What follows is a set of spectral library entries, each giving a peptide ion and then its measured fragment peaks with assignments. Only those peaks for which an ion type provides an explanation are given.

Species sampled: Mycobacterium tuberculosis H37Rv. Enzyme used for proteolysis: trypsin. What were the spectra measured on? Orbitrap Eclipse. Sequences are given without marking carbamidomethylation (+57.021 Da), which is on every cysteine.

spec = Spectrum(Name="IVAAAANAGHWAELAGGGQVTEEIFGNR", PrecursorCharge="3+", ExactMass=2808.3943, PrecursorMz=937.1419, peakList=[(965.47,100,"y8"),(1064.53,47,"y9"),(1262.63,42,"b13"),(493.25,42,"y4"),(1363.66,40,"y13"),(185.16,35,"a2"),(346.18,28,"y3"),(864.42,26,"y7"),(213.16,23,"b2"),(735.38,23,"y6"),(631.82,22,"b13^2+"),(1299.63,20,"y26^2+ isotope"),(284.20,20,"b3"),(606.34,19,"y5"),(1306.64,18,"y12"),(1192.59,17,"y10"),(1249.61,17,"y11"),(1133.58,15,"b12"),(1375.71,14,"b14"),(1434.70,14,"y14"),(355.23,13,"b4"),(1446.75,12,"b15"),(1299.13,10,"y26^2+"),(1062.54,10,"b11"),(175.12,9,"y1"),(426.27,7,"b5"),(186.09,7,"int AN"),(300.13,7,"int GGGQ"),(876.47,7,"b10"),(567.30,7,"b12^2+")])
How sure: 0.99